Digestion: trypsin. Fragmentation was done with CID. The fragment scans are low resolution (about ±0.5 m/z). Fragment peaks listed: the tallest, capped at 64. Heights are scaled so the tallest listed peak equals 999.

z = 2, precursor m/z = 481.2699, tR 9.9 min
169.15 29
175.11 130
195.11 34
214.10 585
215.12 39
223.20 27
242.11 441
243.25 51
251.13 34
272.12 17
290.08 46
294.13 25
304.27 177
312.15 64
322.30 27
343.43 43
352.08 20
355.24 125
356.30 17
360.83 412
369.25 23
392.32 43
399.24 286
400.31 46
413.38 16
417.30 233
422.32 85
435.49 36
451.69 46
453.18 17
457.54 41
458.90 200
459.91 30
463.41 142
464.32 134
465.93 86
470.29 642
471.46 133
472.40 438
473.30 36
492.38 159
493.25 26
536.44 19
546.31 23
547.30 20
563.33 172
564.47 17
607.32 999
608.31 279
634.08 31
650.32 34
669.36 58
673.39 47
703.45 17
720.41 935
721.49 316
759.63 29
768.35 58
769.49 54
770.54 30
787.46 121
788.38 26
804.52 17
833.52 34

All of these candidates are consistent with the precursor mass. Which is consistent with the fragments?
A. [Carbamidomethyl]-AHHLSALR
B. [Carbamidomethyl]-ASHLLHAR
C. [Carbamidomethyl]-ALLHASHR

C

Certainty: 90%
Peaks accounted for: 607.32 = y5 | 720.41 = y6 | 470.29 = y4 | 214.10 = a2 | 242.11 = b2 | 472.40 = prec-H2O^2 | 360.83 = y6^2 | 721.49 = y6 13C | 399.24 = y3 | 608.31 = y5 13C | 417.30 = y7^2 | 304.27 = y5^2 | 563.33 = b5 | 492.38 = b4 | 471.46 = y4 13C | 175.11 = y1 | 355.24 = b3 | 787.46 = b7 | 312.15 = y2 | 400.31 = y3 13C | 650.32 = b6 | 833.52 = y7 | 493.25 = b4 13C | 788.38 = b7 13C | 294.13 = y2-H2O | 356.30 = b3 13C | 564.47 = b5 13C